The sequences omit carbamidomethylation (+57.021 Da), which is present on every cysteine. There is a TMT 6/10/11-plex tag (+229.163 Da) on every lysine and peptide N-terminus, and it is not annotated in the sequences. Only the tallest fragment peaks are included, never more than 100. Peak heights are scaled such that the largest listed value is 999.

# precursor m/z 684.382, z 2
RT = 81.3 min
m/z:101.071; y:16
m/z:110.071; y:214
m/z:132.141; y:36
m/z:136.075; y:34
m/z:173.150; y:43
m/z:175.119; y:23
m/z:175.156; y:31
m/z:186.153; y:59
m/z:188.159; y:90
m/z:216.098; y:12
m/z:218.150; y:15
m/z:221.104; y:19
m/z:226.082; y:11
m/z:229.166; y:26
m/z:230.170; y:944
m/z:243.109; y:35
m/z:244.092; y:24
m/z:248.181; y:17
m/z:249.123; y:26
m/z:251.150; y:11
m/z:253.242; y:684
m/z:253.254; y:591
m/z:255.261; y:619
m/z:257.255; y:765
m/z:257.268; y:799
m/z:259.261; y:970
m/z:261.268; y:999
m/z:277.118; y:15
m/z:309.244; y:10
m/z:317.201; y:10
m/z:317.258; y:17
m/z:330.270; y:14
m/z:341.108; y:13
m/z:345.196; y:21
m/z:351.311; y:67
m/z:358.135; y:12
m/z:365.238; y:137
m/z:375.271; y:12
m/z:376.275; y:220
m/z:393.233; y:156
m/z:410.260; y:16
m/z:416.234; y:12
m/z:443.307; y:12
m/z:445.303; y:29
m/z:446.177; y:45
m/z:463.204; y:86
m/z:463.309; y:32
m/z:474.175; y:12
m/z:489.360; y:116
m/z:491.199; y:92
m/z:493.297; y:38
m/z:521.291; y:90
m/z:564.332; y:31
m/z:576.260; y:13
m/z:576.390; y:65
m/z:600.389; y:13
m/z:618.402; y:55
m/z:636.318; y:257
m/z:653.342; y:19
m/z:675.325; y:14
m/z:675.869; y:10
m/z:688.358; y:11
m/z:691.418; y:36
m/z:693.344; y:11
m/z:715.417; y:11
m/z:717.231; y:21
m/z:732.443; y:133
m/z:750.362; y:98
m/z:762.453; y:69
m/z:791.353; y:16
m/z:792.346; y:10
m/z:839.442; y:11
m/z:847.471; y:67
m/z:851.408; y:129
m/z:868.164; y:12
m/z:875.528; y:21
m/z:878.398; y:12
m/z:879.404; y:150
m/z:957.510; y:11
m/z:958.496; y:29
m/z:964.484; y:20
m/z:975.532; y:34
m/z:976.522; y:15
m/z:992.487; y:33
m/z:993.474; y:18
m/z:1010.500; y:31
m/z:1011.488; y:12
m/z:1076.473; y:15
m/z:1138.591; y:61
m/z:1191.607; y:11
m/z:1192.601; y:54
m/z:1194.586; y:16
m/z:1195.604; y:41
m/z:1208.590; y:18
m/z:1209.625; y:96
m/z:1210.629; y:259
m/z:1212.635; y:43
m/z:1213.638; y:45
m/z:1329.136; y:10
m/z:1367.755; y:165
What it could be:
* YQDNELK: 99%
Modifications: only the fixed ones; Formula: C55[13C]8H100N12[15N]2O19; Monoisotopic mass: 1366.7498 Da; Matched intensity: 27%; Bonds covered: 6 of 6; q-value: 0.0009; Protein: Lectin, mannose-binding 2 (MGAL_10B082932, A0A8B6ECB0); Location: 194-200; Residues whose order the peaks leave open: none
Ion assignments:
m/z 101.071: imm(Q)
m/z 136.075: imm(Y)
m/z 230.170: whole tag
m/z 365.238: a1
m/z 376.275: y1
m/z 393.233: b1
m/z 489.360: y2
m/z 493.297: a2
m/z 521.291: b2
m/z 600.389: y3-H2O
m/z 618.402: y3
m/z 636.318: b3
m/z 675.869: p-NH3 2+
m/z 715.417: y4-NH3
m/z 732.443: y4
m/z 750.362: b4
m/z 847.471: y5
m/z 851.408: a5
m/z 879.404: b5
m/z 957.510: y6-H2O
m/z 958.496: y6-NH3
m/z 975.532: y6
m/z 992.487: b6
m/z 1367.755: p

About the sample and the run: Derived from Mytilus galloprovincialis. Protease used: trypsin. Spectra from LTQ Orbitrap Elite.